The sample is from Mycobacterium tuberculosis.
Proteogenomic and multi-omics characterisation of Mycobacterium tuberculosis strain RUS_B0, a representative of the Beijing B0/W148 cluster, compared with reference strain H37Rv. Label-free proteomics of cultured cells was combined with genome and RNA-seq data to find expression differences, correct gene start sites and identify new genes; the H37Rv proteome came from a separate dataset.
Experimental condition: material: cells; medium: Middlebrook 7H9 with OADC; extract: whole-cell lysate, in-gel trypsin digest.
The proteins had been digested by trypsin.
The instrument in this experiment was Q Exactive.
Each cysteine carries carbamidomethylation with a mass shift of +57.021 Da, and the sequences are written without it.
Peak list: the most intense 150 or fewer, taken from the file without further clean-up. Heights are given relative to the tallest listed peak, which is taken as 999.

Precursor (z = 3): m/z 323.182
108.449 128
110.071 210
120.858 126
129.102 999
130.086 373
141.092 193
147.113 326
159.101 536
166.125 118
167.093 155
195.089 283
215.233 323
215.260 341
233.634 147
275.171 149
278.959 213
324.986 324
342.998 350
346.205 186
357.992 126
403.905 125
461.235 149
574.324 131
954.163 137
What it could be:
#1 AKGHLDAGAK - 99%
Theoretical neutral mass: 966.5247 Da | Bond coverage: 5 of 9 | Observed mass: 966.524 Da | Residues the ladder does not order: A1-H4, G8-A9
Peak annotations:
| m/z | ion |
|---|---|
| 110.071 | imm H |
| 129.102 | y1-H2O+ |
| 130.086 | y1-NH3+ |
| 147.113 | y1+ |
| 275.171 | y3+ |
| 346.205 | y4+ |
| 461.235 | y5+ |
| 574.324 | y6+ |